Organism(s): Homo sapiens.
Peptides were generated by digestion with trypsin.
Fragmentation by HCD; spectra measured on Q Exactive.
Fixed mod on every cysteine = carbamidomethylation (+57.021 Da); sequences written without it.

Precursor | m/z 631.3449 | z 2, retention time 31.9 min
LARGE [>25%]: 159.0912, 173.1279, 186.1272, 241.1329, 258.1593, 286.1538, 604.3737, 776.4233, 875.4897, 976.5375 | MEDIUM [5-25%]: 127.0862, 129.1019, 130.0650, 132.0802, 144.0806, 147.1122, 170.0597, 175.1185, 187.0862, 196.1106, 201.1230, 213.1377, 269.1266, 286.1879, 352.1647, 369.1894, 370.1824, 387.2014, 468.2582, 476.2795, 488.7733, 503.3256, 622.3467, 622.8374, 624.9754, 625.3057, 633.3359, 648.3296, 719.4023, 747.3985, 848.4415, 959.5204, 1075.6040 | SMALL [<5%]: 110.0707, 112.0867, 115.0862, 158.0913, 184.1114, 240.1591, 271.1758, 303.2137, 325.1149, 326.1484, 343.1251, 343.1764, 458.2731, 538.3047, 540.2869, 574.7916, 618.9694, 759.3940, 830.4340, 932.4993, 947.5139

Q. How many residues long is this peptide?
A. 11 amino acid residues.

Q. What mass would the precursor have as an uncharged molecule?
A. Using (m/z − 1.00728) × 2, the mass is 1260.675 Da.

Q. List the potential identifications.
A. WSIVASDVTKR (0.99)

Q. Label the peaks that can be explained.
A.
159.0912 → immonium W
776.4233 → y7
875.4897 → y8
622.8374 → prec-NH3++
387.2014 → b3
369.1894 → b3-H2O
1075.6040 → y10
175.1185 → y1
622.3467 → prec-H2O++
286.1879 → y2-NH3
468.2582 → b4-H2O
503.3256 → y4
759.3940 → y7-NH3
112.0867 → immonium R-NH3
303.2137 → y2
538.3047 → y10++
158.0913 → y1-NH3

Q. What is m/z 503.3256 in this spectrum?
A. Ion y4 is the peak at m/z 503.3256: the last 4 residues (VTKR), charge 1+.